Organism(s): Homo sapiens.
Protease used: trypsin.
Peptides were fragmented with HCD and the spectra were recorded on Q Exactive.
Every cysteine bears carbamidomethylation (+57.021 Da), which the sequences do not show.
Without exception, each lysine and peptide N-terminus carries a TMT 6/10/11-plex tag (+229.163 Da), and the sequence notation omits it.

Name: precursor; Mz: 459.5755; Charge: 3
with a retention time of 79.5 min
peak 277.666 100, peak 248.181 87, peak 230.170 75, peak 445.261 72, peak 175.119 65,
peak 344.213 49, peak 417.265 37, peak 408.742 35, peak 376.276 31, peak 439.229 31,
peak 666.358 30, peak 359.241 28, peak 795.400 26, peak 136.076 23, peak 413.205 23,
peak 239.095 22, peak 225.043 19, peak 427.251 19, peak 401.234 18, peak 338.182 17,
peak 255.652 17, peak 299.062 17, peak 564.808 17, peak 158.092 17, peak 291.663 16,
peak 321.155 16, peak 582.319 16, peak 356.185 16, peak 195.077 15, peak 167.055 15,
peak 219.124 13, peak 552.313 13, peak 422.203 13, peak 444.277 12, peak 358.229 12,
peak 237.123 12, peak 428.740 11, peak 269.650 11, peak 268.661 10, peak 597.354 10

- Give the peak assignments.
  175.119	y1 +R
338.182	y2 +Y
439.229	y3 +T
552.313	y4 +L
666.358	y5 +N
795.400	y6 +E
344.213	b1 +N
445.261	b2 +T
582.319	b3 +H
291.663	b3^2
356.185	b4^2 +E
413.205	b5^2 +N
158.092	y1-NH3
321.155	y2-NH3
422.203	y3-NH3
427.251	b2-H2O
417.265	a2
136.076	immonium Y
230.170	cleaved tag

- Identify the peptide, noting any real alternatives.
  NTHENLTYR
Conf.: 99%

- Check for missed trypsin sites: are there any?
  None present.

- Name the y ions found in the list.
  y1, y2, y3, y4, y5 and y6.

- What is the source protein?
  Plectin (PLEC, Q15149), residues 3653 to 3661.

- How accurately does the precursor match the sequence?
  By calculation the m/z is 459.5755, which means an error of 0.0 ppm.